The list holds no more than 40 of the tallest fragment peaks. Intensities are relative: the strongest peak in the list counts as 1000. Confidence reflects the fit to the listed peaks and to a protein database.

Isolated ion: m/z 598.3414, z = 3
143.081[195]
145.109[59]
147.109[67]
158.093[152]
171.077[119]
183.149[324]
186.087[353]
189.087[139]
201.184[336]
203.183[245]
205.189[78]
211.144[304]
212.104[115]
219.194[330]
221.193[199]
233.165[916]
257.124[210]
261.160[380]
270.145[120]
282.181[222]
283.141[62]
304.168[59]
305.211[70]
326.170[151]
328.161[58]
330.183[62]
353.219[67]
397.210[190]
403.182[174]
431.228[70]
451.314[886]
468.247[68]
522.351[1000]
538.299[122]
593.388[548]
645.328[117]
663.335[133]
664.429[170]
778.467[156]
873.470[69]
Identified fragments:
int(AA) 143.08
int(AN-CO) 158.09
int(ST-H2O) 171.08
int(PL-CO) 183.15
int(AN) 186.09
int(ST) 189.09
int(PL) 211.14
a2 233.17
int(AAN) 257.12
b2 261.16
int(PLA) 282.18
cleaved tag 305.21
int(DPL) 326.17
int(AANA) 328.16
b3-H2O 330.18
int(PLAA) 353.22
int(STVD) 403.18
b4-H2O 431.23
y1 451.31
y2 522.35
int(PLAANA) 538.30
y3 593.39
b6-H2O 645.33
b6 663.34
y4 664.43
y5 778.47
b8 873.47
Candidates, best first:
#1 LFSTVDPLAANAAAK(+304.21) [0.99]
Formula: C74[13C]7H133N20[15N]O24
Theoretical neutral mass: 1792.0038 Da
Error: -0.8 ppm
Explained intensity: 79%
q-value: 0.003
Protein match: Peridinin-chlorophyll a-binding protein (PCP, A0A2U8YM09)
Neutral mass: 1792.002 Da
Order not fixed by the main ion series: L1-F2, S3-D6, P7-L8

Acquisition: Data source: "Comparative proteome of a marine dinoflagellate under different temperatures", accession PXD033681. Derived from Prorocentrum donghaiense. Conditions of this sample: material: cells; medium: K medium in filtered seawater (30 psu); itraq mix: 19, 22, 25 and 28 °C, two biological replicates each. Cleavage enzyme: trypsin. Fragment spectra were generated by HCD and measured on Q Exactive.